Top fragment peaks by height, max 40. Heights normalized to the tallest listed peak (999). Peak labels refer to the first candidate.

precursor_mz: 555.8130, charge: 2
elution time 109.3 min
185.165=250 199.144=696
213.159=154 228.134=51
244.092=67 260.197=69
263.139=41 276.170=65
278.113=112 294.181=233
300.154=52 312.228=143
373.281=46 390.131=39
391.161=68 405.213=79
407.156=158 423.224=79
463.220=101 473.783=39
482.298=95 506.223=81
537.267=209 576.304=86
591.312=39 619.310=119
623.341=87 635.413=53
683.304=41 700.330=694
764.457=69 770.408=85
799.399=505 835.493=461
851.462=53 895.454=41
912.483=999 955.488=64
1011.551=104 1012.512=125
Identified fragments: 294.181 -> y2 | 423.224 -> y3 | 537.267 -> y4 | 700.330 -> y5 | 799.399 -> y6 | 912.483 -> y7 | 1011.551 -> y8 | 199.144 -> b2 | 312.228 -> b3 | 276.170 -> y2-H2O | 405.213 -> y3-H2O | 683.304 -> y5-NH3 | 895.454 -> y7-NH3 | 185.165 -> internal-VL-CO | 213.159 -> internal-VL | 244.092 -> internal-NE | 263.139 -> internal-VY | 278.113 -> internal-YN | 391.161 -> internal-NEF | 407.156 -> internal-YNE | 506.223 -> internal-VYNE
Suggested sequence: VVLVYNEFK
Certainty: 99%
Formula: C54H83N11O14 | Monoisotopic mass: 1109.6121 Da | Protein match: ATP synthase gamma chain (atpG, Q8KAW9) | Position in protein: 172-180 | Protein's organism: Chlorobaculum tepidum | Measured neutral mass: 1109.611 Da | Residues whose order the peaks leave open: F8-K9
Looks chimeric with: VGANFFETVK (2+), giving 228.134 -> b3 | 623.341 -> y5 | 770.408 -> y6 | 955.488 -> y8 | 1012.512 -> y9

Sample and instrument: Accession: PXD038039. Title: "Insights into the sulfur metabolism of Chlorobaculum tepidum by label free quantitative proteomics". Sampled organism(s): Chlorobaculum tepidum TLS. The sample was digested using trypsin. Fragmentation = HCD.